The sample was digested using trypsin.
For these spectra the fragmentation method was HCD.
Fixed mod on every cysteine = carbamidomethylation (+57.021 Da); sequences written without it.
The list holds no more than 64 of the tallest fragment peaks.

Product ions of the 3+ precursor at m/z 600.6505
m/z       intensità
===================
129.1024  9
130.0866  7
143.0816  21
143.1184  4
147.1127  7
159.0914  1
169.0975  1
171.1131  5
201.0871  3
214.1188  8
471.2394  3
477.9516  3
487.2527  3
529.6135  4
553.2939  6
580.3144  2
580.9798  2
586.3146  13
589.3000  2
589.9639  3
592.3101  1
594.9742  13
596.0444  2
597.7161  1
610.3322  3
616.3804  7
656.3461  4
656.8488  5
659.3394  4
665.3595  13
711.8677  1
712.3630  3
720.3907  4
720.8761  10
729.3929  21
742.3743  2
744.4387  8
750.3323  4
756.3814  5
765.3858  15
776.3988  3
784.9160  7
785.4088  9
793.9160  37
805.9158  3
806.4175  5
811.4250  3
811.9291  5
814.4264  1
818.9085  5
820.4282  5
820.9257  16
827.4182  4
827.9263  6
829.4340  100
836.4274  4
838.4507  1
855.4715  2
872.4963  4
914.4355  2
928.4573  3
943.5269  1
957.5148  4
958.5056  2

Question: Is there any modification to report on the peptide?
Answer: Yes, carbamylation on the N-terminus.

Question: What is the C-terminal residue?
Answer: Lysine [K].

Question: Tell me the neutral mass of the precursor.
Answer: In daltons, 1798.930, from (m/z − 1.00728) × 3.

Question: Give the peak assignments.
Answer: y1-H2O = 129.10, y1-NH3 = 130.09, b1 = 143.08, y1 = 147.11, AE internal = 201.09, b2 = 214.12, y13(3+) = 529.61, y14(3+) = 553.29, p-NH3(3+) = 594.97, y5 = 616.38, y11-NH3(2+) = 656.85, y11(2+) = 665.36, y12-H2O(2+) = 720.39, y12-NH3(2+) = 720.88, y12(2+) = 729.39, y6 = 744.44, y13-H2O(2+) = 784.92, y13-NH3(2+) = 785.41, y13(2+) = 793.92, b14-NH3(2+) = 818.91, y14-H2O(2+) = 820.43, y14-NH3(2+) = 820.93, b14(2+) = 827.42, b14(2+) 13C = 827.93, y14(2+) = 829.43, y7-NH3 = 855.47, y7 = 872.50, b8 = 928.46, y8 = 943.53

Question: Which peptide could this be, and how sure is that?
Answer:
  [+43.0058]-VAEQERTAQQLRAEK [99%]